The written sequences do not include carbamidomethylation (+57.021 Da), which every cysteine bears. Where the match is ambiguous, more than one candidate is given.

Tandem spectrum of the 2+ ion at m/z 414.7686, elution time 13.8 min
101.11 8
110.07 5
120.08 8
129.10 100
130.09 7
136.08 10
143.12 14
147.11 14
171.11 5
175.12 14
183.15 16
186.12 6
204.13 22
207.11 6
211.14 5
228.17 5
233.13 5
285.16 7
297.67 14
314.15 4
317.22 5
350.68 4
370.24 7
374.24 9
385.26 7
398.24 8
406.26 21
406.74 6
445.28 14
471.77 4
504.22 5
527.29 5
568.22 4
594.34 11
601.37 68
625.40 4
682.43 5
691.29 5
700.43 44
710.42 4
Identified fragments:
y1 147.11
y2 204.13
y3 317.22
y4 374.24
y5 445.28
y7 601.37
y8 700.43
b2 228.17
b7 625.40
b8 682.43
y1-H2O 129.10
y1-NH3 130.09
y2-H2O 186.12
b2-NH3 211.14
a1 101.11
p-NH3++ 406.26
internal VA-CO 143.12
internal VA 171.11
internal GVAG 285.16
Proposed sequence: KVGVAGIGK
Conf.: 99%
Elemental formula: C37H69N11O10; Error: -0.3 ppm; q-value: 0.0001; Observed mass: 827.523 Da; Order taken from the database: G3-V4

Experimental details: Enzyme: trypsin. Instrument and fragmentation method: Orbitrap Exploris 480, HCD.